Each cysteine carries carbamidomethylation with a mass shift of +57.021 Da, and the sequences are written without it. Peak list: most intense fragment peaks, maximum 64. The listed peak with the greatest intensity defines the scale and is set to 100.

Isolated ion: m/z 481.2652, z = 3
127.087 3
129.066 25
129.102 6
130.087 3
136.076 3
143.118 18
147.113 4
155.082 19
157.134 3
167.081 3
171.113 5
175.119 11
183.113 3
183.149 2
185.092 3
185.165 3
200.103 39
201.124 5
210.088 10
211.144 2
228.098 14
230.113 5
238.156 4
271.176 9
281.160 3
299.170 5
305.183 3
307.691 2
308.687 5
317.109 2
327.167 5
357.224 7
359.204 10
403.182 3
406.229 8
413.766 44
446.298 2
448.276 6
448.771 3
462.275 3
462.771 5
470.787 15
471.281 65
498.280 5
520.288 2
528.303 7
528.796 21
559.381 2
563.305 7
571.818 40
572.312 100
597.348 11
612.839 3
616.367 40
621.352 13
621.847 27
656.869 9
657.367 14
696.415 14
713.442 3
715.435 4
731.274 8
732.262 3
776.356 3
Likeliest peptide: GAAVSN(deam)N(deam)IVVRPSR, probable, 95%
Error: +3.7 ppm; Bond coverage: 10 of 13; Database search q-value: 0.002; Species: Homo sapiens; Residues the ladder does not order: G1-A2, V10-R11, P12-S13
Matched peaks:
b2 129.066
int. AV-28 143.118
int. PS-18 167.081
int. AV 171.113
y1 175.119
int. PS 185.092
b3 200.103
a4 271.176
b4-18 281.160
b4 299.170
y5(2+) 307.691
y6(2+) 357.224
y3 359.204
y7(2+) 413.766
y8-18(2+) 462.275
y8-17(2+) 462.771
y8(2+) 471.281
y4-17 498.280
y9-17(2+) 520.288
y9(2+) 528.796
y10-18(2+) 563.305
y10(2+) 572.312
y5-17 597.348
y11-18(2+) 612.839
y11(2+) 621.847
y12(2+) 657.367
y6-17 696.415
y6 713.442

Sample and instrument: The origin of the sample is Homo sapiens. The sample: material: lens fiber cells; extract: urea-insoluble fraction. Digestion of the proteins employed trypsin. Acquisition details: instrument Q Exactive, fragmentation HCD.